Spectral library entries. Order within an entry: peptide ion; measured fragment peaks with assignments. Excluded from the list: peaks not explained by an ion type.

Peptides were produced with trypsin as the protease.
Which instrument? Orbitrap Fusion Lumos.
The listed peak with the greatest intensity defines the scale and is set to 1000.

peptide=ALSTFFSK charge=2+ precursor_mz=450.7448
> 120.081 [244] (imm(F))
> 129.102 [85] (y1-H2O)
> 130.086 [34] (y1-NH3)
> 147.113 [94] (y1)
> 157.133 [1000] (a2)
> 161.092 [17] (int(ST-CO))
> 171.077 [31] (int(ST-H2O))
> 173.129 [16] (int(LS-CO))
> 185.129 [210] (b2)
> 189.087 [42] (int(ST))
> 201.123 [20] (int(LS))
> 207.113 [12] (int(FS-CO))
> 216.134 [77] (y2-H2O)
> 221.129 [32] (int(TF-CO))
> 234.145 [329] (y2)
> 235.108 [39] (int(FS))
> 249.124 [49] (int(TF))
> 254.150 [12] (b3-H2O)
> 267.149 [69] (int(FF-CO))
> 295.144 [50] (int(FF))
> 318.145 [350] (int(STF-H2O))
> 336.156 [136] (int(STF))
> 363.203 [30] (y3-H2O)
> 364.166 [16] (int(FFS-H2O))
> 381.213 [310] (y3)
> 382.175 [28] (int(FFS))
> 396.193 [16] (int(TFF))
> 483.225 [39] (int(STFF))
> 510.270 [17] (y4-H2O)
> 528.282 [219] (y4)
> 611.319 [19] (y5-H2O)
> 629.332 [134] (y5)
> 698.350 [75] (y6-H2O)
> 716.361 [688] (y6)
> 811.431 [19] (y7-H2O)
> 829.443 [34] (y7)
Reliability: very high, 99%

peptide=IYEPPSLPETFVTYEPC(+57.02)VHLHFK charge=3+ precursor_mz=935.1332
> 249.159 [567] (a2)
> 277.154 [272] (b2)
> 282.144 [155] (int(PPS))
> 294.181 [101] (y2)
> 310.140 [76] (int(PET-H2O))
> 328.150 [138] (int(PET))
> 395.227 [183] (int(PPSL))
> 431.239 [228] (y3)
> 475.219 [103] (int(PETF))
> 494.217 [107] (int(PC(+57.02)VH))
> 519.272 [86] (y8 2+)
> 535.279 [74] (int(HLHF))
> 544.323 [178] (y4)
> 574.286 [96] (int(PETFV))
> 607.299 [232] (int(PC(+57.02)VHL))
> 681.382 [163] (y5)
> 744.359 [176] (int(PC(+57.02)VHLH))
> 780.447 [108] (y6)
> 800.411 [77] (b7)
> 940.478 [93] (y7)
> 1037.530 [1000] (y8)
> 1166.573 [149] (y9)
> 1430.677 [282] (y11)
> 1529.750 [129] (y12)
Reliability: very high, 99%

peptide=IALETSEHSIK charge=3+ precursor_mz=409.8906
> 129.102 [152] (y1-H2O)
> 130.086 [113] (y1-NH3)
> 147.113 [200] (y1)
> 157.134 [931] (a2)
> 185.129 [448] (b2)
> 215.139 [331] (int(LE-CO))
> 225.098 [89] (int(HS))
> 243.134 [171] (int(LE))
> 260.197 [50] (y2)
> 267.109 [37] (int(EH))
> 336.130 [41] (int(SEH-H2O))
> 338.182 [32] (int(HSI))
> 347.230 [151] (y3)
> 354.141 [62] (int(SEH))
> 441.173 [53] (int(SEHS))
> 455.189 [73] (int(TSEH))
> 466.279 [53] (y4-H2O)
> 484.289 [240] (y4)
> 513.271 [32] (y9-H2O 2+)
> 595.320 [31] (y5-H2O)
> 613.333 [102] (y5)
> 700.363 [424] (y6)
> 783.404 [80] (y7-H2O)
> 801.412 [1000] (y7)
> 912.444 [562] (y8-H2O)
> 930.451 [634] (y8)
> 1043.539 [47] (y9)
Reliability: very high, 99%

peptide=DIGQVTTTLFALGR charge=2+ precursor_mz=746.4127
> 175.119 [36] (y1)
> 186.087 [131] (int(GQ))
> 187.144 [12] (int(TL-CO))
> 201.123 [371] (a2)
> 215.113 [13] (y2-NH3)
> 215.139 [12] (int(TL))
> 229.118 [206] (b2)
> 232.140 [50] (y2)
> 268.129 [18] (b3-H2O)
> 285.155 [30] (int(GQV))
> 286.140 [49] (b3)
> 299.172 [21] (int(IGQ))
> 328.197 [11] (y3-NH3)
> 332.197 [11] (int(LFA))
> 345.226 [30] (y3)
> 386.204 [27] (a4)
> 396.188 [12] (b4-H2O)
> 414.199 [82] (b4)
> 416.262 [60] (y4)
> 496.242 [16] (b5-NH3)
> 513.267 [30] (b5)
> 546.302 [22] (y5-NH3)
> 563.330 [134] (y5)
> 594.838 [10] (y11-H2O 2+)
> 676.413 [116] (y6)
> 777.461 [177] (y7)
> 878.512 [295] (y8)
> 961.544 [24] (y9-H2O)
> 979.556 [1000] (y9)
> 1060.610 [33] (y10-H2O)
> 1078.621 [609] (y10)
> 1189.661 [14] (y11-NH3)
> 1206.677 [48] (y11)
> 1245.704 [11] (y12-H2O)
> 1246.681 [55] (y12-NH3)
> 1263.706 [259] (y12)
Reliability: very high, 99%

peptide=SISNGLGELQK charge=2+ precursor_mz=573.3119
> 130.087 [33] (y1-NH3)
> 147.113 [76] (y1)
> 173.129 [975] (a2)
> 201.124 [227] (b2)
> 202.082 [57] (int(SN))
> 242.150 [53] (int(LQ))
> 257.161 [35] (y2-H2O)
> 258.145 [72] (y2-NH3)
> 259.103 [52] (int(SNG))
> 270.145 [26] (b3-H2O)
> 275.172 [55] (y2)
> 288.156 [31] (b3)
> 300.157 [39] (int(LGE))
> 372.188 [25] (int(ISNG))
> 388.257 [133] (y3)
> 517.299 [26] (y4)
> 556.316 [28] (y5-H2O)
> 687.405 [70] (y6)
> 744.429 [351] (y7)
> 841.435 [39] (y8-NH3)
> 858.469 [145] (y8)
> 927.487 [32] (y9-H2O)
> 928.476 [156] (y9-NH3)
> 945.499 [1000] (y9)
Reliability: very high, 99%